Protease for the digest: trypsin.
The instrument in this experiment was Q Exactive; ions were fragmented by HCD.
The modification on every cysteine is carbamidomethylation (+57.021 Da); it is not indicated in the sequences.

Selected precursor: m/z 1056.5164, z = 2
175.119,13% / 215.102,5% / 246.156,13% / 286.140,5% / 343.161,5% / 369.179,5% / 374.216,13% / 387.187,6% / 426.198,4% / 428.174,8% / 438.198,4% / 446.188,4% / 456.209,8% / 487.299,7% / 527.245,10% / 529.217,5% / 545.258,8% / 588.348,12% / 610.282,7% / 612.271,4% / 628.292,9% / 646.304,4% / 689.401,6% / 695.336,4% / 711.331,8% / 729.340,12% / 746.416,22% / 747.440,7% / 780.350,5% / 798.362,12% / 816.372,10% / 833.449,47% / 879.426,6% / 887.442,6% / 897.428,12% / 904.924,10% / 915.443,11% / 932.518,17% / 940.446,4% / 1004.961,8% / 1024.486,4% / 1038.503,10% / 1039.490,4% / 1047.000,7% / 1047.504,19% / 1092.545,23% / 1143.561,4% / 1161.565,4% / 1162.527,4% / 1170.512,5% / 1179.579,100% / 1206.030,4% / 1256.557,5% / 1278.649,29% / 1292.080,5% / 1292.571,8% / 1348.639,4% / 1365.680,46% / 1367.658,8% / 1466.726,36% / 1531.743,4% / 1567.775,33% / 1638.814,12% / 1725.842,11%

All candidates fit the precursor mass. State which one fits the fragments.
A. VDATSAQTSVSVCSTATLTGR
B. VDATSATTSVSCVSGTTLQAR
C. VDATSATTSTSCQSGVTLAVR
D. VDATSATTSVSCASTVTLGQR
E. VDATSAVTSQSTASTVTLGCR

B.

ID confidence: near certain, 99%
Interpreted peaks: 1179.579 -> y11, 833.449 -> y8, 1365.680 -> y13, 1466.726 -> y14, 1567.775 -> y15, 1278.649 -> y12, 1092.545 -> y10, 746.416 -> y7, 1047.504 -> precursor-H2O++, 932.518 -> y9, 175.119 -> y1, 246.156 -> y2, 374.216 -> y3, 1638.814 -> y16, 588.348 -> y5, 729.340 -> b8-H2O, 1725.842 -> y17, 915.443 -> b10-H2O, 816.372 -> b9-H2O, 527.245 -> b6-H2O, 628.292 -> b7-H2O, 456.209 -> b5-H2O, 545.258 -> b6, 487.299 -> y4, 387.187 -> b4, 689.401 -> y6, 369.179 -> b4-H2O, 286.140 -> b3, 215.102 -> b2, 646.304 -> b7, 1161.565 -> y11-H2O